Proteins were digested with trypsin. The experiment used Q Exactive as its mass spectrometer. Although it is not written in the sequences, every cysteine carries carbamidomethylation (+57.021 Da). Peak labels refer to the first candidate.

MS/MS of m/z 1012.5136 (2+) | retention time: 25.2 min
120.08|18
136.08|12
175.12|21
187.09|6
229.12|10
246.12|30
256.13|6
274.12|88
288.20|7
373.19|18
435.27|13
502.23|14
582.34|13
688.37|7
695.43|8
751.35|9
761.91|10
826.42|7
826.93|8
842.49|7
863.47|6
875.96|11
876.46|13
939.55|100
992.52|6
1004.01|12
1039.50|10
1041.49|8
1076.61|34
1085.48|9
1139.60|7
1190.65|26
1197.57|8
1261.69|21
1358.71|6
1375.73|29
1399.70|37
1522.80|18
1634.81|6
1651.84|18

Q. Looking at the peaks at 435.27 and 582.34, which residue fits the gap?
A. Observed 147.07, residue mass 147.07, matched to phenylalanine (F).

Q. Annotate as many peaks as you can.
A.
ion	m/z
immonium F	120.08
y1	175.12
int. VE	229.12
a2	246.12
b2	274.12
y2	288.20
b3	373.19
y3	435.27
b4	502.23
y4	582.34
y11++	688.37
y5	695.43
y12++	761.91
y13++	826.42
y13++ 13C	826.93
y6	842.49
y14++	875.96
y14++ 13C	876.46
y7	939.55
parent-NH3++	1004.01
y8	1076.61
b9	1085.48
y9	1190.65
y10	1261.69
y11-NH3	1358.71
y11	1375.73
y12	1522.80
y13-NH3	1634.81
y13	1651.84

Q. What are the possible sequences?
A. SWVEFNANHPFLFFIR
ID confidence: 0.99